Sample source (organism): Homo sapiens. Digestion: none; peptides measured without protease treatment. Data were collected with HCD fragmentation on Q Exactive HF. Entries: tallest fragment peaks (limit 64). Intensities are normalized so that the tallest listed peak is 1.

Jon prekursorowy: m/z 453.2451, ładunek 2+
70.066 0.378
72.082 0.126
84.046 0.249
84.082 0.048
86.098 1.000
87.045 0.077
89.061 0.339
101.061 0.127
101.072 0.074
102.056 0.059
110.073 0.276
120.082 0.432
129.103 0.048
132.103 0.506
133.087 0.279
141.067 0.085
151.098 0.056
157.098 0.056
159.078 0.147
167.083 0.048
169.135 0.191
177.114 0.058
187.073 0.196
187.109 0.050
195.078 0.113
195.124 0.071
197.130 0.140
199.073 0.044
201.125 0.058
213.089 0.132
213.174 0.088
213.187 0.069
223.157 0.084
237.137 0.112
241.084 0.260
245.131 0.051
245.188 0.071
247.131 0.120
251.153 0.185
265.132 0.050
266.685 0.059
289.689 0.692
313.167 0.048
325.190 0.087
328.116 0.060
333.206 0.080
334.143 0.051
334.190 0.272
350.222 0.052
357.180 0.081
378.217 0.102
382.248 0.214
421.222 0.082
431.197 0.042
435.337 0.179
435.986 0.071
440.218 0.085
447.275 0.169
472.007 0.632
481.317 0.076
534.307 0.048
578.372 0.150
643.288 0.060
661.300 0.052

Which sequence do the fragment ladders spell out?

The precursor at m/z 453.2451, charge 2+, has a neutral mass of 904.476 Da.

y series from the C-terminal end, starting value H2O + H+ (19.018):
y1 132.103: +113.085 = L/I
y2 245.188: +113.085 = L/I
y3 382.248: +137.060 = H
y4 481.317: +99.069 = V
y5 578.372: +97.055 = P
Taking the last y ion from MH+ leaves 327.11 = an open gap

With a proton (1.007) as the starting point, the b ladder from the N-terminus reads:
b2 241.084: +240.077 = a mass that would fit C + H
b3 328.116: +87.032 = S
b 661.300: +333.184 = an open gap
The last b ion falls 226.17 short of MH+ minus water, which corresponds to a mass that would fit L/I + L/I

That gives <gap 240.077>SPVHLL; these steps do not settle the rest. Any L could be I.

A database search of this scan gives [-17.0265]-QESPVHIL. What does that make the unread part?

Gap 240.077 -> [-17.0265]-QE (240.075)
Its calculated mass is 904.465 Da, and the precursor gives 904.476.

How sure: secure
Identified fragments:
- imm. L/I, 86.10
- y5(2+), 289.69
- y1, 132.10
- imm. P, 70.07
- imm. H, 110.07
- internal-PVH, 334.19
- b2, 241.08
- a1, 84.05
- y3, 382.25
- internal-PV-28, 169.14
- internal-HI, 251.15
- internal-PVHI, 447.28
- y5, 578.37
- internal-PV, 197.13
- a2, 213.09
- imm. V, 72.08
- internal-VH, 237.14
- internal-HI-28, 223.16
- internal-SPVH, 421.22
- y6(2+), 333.21
- y4, 481.32
- imm. Q, 101.07
- y2, 245.19
- b3, 328.12
- b6-18, 643.29
- imm. E, 102.06
- b6, 661.30
- internal-VHI, 350.22